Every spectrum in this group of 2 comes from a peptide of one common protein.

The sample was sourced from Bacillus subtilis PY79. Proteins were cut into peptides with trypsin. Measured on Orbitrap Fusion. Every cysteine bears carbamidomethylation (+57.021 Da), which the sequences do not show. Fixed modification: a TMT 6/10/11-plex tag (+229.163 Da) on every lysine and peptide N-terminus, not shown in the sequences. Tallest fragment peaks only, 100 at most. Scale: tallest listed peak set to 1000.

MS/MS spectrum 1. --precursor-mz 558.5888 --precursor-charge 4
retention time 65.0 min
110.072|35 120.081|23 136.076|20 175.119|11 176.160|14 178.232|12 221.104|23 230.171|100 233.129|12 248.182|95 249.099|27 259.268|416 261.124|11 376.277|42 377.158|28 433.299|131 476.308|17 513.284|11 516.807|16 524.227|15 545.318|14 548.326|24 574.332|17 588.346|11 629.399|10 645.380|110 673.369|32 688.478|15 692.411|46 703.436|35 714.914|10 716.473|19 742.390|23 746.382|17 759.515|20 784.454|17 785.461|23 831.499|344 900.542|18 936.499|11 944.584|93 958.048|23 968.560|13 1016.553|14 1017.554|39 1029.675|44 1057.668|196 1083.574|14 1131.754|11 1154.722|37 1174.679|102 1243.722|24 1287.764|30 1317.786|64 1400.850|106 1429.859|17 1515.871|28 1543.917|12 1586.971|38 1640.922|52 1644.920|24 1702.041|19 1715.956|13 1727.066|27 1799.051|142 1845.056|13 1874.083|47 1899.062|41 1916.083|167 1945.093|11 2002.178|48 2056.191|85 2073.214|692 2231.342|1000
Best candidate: KEDILPYLRPDGK - confident
Peak assignments: Y immonium (136.08); tag ion (230.17); y1 (376.28); y2 (433.30); y3 (548.33); y4 (645.38); a2 (688.48); y10-NH3++ (692.41); b2 (716.47); int(PYLRPD) (742.39); y5-NH3 (784.45); b3 (831.50); b4 (944.58); a5 (1029.68); b5 (1057.67); b6 (1154.72); y8 (1174.68); y9 (1287.76); b7 (1317.79); y10 (1400.85); y11 (1515.87); b9 (1586.97); y12 (1644.92); b11 (1799.05); prec (2231.34)

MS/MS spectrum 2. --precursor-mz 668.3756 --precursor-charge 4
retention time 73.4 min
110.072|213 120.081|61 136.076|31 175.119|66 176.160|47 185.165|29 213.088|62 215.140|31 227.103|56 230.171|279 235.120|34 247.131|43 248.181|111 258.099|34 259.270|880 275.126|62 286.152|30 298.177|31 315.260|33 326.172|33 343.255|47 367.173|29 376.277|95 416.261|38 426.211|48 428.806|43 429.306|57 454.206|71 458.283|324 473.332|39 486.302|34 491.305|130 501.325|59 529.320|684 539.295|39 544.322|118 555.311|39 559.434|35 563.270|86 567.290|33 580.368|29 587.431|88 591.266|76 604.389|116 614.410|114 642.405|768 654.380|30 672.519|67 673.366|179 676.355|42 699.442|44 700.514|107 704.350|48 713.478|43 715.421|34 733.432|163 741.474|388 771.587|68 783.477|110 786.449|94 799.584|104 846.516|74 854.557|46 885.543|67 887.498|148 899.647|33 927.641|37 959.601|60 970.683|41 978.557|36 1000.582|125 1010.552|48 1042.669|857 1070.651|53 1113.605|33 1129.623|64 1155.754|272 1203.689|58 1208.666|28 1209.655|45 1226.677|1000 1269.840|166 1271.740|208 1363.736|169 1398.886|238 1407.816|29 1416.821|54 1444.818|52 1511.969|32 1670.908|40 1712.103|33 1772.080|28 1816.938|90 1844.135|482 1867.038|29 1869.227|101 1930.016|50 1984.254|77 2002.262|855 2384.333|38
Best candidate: IDAIVISTQHHPEITLEQIQR - confident
Peak assignments: H immonium (110.07); y1 (175.12); tag ion (230.17); y2-NH3 (286.15); a1 (315.26); b1 (343.26); int(TQH) (367.17); y3 (416.26); int(STQH) (454.21); b2 (458.28); a3 (501.33); b3 (529.32); y4 (544.32); a4 (614.41); b4 (642.41); b10++ (654.38); y5 (673.37); a5 (713.48); b5 (741.47); y6 (786.45); b6 (854.56); y7 (887.50); y8 (1000.58); y9 (1129.62); y10-H2O (1208.67); y10-NH3 (1209.66); y10 (1226.68); y11 (1363.74); a11 (1416.82); b11 (1444.82); b13 (1670.91); y15 (1816.94); b15-H2O (1867.04); y16 (1930.02)
Likely interfering peptide: KLVGADLIEIKD, 3+, precursor 667.76. Ions: y2 (491.31); y3 (604.39); b2 (700.51); y4 (733.43); b3 (799.58); y5 (846.52); b5 (927.64); y6 (959.60); b6 (1042.67); b7 (1155.75)

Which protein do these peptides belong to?
S-adenosylmethionine synthase (metK, P54419).

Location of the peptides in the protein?
KEDILPYLRPDGK (167-179), IDAIVISTQHHPEITLEQIQR (195-215).

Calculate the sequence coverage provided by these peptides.
Together they cover 34 out of 400 residues (8%).